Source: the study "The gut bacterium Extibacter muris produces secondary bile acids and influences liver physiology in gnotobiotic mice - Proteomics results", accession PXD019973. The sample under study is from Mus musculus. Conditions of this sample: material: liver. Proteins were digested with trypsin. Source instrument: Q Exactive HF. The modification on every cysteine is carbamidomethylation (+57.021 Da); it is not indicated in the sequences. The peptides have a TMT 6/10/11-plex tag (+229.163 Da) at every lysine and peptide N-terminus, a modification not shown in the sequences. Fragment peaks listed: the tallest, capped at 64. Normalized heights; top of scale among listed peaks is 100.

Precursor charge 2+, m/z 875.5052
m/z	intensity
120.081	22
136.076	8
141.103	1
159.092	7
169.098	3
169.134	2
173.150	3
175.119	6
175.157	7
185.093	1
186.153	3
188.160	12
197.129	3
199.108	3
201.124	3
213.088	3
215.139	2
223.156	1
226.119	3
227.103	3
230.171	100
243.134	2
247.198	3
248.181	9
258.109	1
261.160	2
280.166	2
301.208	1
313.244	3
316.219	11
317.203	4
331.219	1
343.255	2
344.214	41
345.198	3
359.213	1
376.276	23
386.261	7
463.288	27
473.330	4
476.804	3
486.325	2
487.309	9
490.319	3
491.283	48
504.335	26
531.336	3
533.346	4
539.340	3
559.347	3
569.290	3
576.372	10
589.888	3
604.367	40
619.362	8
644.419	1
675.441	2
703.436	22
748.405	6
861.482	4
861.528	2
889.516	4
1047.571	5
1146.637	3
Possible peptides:
- NFIVWLEDQK: 99%
Chemical formula: C77[13C]8H130N16[15N]2O21 | Mass error: +5.2 ppm | Cleavages seen: 9 of 9 | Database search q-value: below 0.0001 | From protein: RNA transcription, translation and transport factor protein (RTRAF, Q9CQE8) | Position in protein: 27-36 | Observed mass: 1748.996 Da | Stretches of unproven order: none
Assignments: y1 at 376.276 | y2 at 504.335 | y3 at 619.362 | y4 at 748.405 | y5 at 861.482 | y6 at 1047.571 | y7 at 1146.637 | b1 at 344.214 | b2 at 491.283 | b3 at 604.367 | b4 at 703.436 | b5 at 889.516 | y2-18 at 486.325 | y2-17 at 487.309 | a1 at 316.219 | a2 at 463.288 | a3 at 576.372 | a4 at 675.441 | internal-LE-28 at 215.139 | internal-LE at 243.134 | internal-FI at 261.160 | immonium F at 120.081 | immonium W at 159.092 | whole tag at 230.171